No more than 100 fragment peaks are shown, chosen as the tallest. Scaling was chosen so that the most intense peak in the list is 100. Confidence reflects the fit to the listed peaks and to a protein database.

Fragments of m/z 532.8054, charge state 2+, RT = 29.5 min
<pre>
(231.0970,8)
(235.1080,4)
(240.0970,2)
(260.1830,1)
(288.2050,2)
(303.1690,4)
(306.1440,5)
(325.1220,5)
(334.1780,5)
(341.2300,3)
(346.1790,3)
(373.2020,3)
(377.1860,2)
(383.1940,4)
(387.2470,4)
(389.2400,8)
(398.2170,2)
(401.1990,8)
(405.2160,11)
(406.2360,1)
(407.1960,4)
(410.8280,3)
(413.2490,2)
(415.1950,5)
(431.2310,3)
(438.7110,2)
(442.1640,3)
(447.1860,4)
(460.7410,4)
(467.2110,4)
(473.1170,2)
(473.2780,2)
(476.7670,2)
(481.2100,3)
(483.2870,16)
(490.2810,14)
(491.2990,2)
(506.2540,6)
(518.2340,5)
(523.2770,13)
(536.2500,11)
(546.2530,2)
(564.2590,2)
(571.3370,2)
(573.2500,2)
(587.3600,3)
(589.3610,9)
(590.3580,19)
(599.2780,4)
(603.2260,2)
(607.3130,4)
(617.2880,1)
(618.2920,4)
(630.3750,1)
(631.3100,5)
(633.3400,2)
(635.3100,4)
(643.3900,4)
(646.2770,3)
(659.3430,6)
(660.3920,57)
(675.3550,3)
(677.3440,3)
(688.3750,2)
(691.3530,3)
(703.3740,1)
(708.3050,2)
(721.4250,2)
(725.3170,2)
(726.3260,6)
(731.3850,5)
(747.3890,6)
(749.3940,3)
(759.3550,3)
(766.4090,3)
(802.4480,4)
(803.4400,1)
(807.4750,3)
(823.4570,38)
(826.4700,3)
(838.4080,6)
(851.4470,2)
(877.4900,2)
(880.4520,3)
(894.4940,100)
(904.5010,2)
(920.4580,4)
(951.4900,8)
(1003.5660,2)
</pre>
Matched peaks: 389.2400 (y3 +ELK), 490.2810 (y4 +T), 589.3610 (y5 +V), 660.3920 (y6 +A), 823.4570 (y7 +Y), 894.4940 (y8 +A), 405.2160 (b4), 571.3370 (y5-H2O), 231.0970 (internal TE), 235.1080 (internal AY), 306.1440 (internal AYA), 334.1780 (internal VAY)
Candidate: AVAYAVTELK (confidence 99%)
Modified residues: none; Calculated monoisotopic mass: 1063.5914 Da; Cleavages seen: 6 of 9; Protein's organism: Flavobacterium johnsoniae; Observed mass: 1063.596 Da; Residues whose order the peaks leave open: A1-V2, E8-K10

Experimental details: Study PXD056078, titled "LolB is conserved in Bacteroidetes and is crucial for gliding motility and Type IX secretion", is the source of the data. Taxonomy: Flavobacterium johnsoniae. The digest was prepared with trypsin. The mass spectrometer was timsTOF Pro.